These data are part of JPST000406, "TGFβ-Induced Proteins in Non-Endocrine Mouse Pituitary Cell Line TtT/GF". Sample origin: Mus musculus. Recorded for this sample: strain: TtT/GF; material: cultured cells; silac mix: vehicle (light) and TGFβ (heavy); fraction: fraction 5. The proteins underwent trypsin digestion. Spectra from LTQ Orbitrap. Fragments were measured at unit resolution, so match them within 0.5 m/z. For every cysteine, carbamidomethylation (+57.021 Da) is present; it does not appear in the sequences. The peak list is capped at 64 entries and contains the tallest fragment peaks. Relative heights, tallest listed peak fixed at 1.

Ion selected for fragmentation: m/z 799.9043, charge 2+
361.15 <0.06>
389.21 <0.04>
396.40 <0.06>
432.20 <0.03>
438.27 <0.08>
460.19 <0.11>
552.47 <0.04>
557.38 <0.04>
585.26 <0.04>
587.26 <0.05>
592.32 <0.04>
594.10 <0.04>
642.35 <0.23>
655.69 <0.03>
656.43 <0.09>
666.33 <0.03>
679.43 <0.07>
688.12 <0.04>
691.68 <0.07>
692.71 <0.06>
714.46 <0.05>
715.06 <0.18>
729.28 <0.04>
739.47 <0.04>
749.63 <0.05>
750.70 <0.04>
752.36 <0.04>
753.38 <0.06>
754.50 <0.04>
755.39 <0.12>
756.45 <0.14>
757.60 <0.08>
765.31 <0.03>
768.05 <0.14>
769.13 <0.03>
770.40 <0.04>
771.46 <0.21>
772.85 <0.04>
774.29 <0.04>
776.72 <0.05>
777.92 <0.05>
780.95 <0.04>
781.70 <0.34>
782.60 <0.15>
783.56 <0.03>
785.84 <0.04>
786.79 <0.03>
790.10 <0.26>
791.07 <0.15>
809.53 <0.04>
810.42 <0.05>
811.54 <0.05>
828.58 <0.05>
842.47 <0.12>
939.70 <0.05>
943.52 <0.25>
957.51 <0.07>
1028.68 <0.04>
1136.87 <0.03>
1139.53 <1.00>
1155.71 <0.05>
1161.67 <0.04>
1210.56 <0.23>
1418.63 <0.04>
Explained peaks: 361.15 a4; 389.21 b4; 432.20 a5; 438.27 y3; 460.19 b5; 557.38 b6; 585.26 y4; 642.35 y5; 656.43 b7; 679.43 y12++; 715.06 y13++; 739.47 b8-H2O; 753.38 y6-H2O; 771.46 y6; 810.42 b9-H2O; 828.58 b9; 842.47 y7; 943.52 y8; 957.51 b10; 1139.53 y10; 1161.67 b12; 1210.56 y11; 1418.63 b14
What it could be: {"VAAM[Oxidation]APVTAEGFQER[Label:13C(6)]": "firm, 99%"}
Formula: C62[13C]6H109N19O23S; Cleavages seen: 12 of 14; Order taken from the database: V1-A2, Q13-E14